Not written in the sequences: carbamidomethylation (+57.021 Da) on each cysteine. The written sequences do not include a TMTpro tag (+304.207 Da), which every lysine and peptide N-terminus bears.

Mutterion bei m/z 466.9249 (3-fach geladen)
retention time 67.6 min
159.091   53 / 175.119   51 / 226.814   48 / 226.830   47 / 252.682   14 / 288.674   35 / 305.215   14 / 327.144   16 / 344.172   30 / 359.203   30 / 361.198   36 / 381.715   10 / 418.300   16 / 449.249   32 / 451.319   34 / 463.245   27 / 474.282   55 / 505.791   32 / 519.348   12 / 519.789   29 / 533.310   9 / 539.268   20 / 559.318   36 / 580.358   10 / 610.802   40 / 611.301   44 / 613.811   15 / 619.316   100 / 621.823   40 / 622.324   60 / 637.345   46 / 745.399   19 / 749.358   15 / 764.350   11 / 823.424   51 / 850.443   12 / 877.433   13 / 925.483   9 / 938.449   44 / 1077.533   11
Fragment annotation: 175.119 -> y1+, 361.198 -> y2+, 474.282 -> y3+, 637.345 -> y4+, 823.424 -> y5+, 938.449 -> y6+, 288.674 -> b2++, 381.715 -> b3++, 925.483 -> b4+, 463.245 -> b4++, 519.789 -> b5++, 344.172 -> y2-NH3+, 559.318 -> b2-NH3+, 745.399 -> b3-NH3+, 159.091 -> imm(W), 305.215 -> intact tag
Likeliest peptide: RDWYIWR, 99%
Molecular formula: C61[13C]7H96N16[15N]2O14
Theoretical neutral mass: 1397.7529 Da
Error: -0.0 ppm
Intensity explained: 44%
Cleavages seen: 6 of 6
Taxon: Bdellovibrio bacteriovorus
Measured neutral mass: 1397.753 Da
Stretches of unproven order: none

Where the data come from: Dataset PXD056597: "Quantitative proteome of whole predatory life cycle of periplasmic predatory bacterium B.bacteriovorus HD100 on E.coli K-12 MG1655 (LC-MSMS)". The specimen is from Bdellovibrio bacteriovorus HD100. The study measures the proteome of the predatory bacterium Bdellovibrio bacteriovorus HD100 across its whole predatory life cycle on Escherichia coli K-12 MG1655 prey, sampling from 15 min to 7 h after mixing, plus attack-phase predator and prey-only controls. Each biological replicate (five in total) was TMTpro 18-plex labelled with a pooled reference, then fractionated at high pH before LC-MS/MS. Conditions of this sample: strain: HD100 and K-12 MG1655; material: cell pellet; genotype: wild type; medium: Ca/HEPES buffer. Cleavage enzyme: trypsin. Source instrument: Orbitrap Fusion Lumos.